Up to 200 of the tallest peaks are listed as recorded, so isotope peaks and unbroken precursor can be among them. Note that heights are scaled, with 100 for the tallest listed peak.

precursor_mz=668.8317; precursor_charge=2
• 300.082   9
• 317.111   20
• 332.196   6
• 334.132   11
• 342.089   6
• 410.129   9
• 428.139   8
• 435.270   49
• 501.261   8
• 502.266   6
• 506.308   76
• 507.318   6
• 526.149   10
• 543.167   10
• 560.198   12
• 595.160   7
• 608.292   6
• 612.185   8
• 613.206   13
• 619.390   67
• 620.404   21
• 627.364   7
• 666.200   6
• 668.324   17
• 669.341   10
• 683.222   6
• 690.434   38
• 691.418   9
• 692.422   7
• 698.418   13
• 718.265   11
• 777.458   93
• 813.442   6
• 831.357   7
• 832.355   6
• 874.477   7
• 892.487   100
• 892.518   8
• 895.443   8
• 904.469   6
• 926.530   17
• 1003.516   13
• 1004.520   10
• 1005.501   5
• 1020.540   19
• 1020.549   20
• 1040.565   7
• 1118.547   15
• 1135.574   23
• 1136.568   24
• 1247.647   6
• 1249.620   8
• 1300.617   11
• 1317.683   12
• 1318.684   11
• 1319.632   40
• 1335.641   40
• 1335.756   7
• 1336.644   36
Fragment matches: 300.08 is b3-NH3; 317.11 is b3; 332.20 is internal LAF; 428.14 is b4-NH3; 435.27 is y3; 506.31 is y4; 543.17 is b5-NH3; 560.20 is b5; 619.39 is y5; 690.43 is y6; 718.27 is b7; 777.46 is y7; 831.36 is b8; 832.36 is b8 13C; 874.48 is y8-H2O; 892.49 is y8; 1003.52 is y9-NH3; 1004.52 is y9-NH3 13C; 1020.55 is y9; 1118.55 is y10-NH3; 1135.57 is y10; 1136.57 is y10 13C; 1249.62 is y11; 1336.64 is p
First choice: SNDQDSALAFLR
ID confidence: 0.99
PTMs: none | Chemical formula: C56H89N17O21 | Mass error: +5.2 ppm | Bonds covered: 9 of 11

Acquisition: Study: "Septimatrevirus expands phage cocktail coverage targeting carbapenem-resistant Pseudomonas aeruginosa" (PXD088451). Proteins extracted in SDT buffer at 95°C, FASP digestion with trypsin, peptides extracted with formic acid/acetonitrile into PEG-preloaded vials; nanoLC (RSLC, 2-column, 108 min) DDA on timsTOF HT. Protein cleavage by trypsin. Source instrument: timsTOF HT.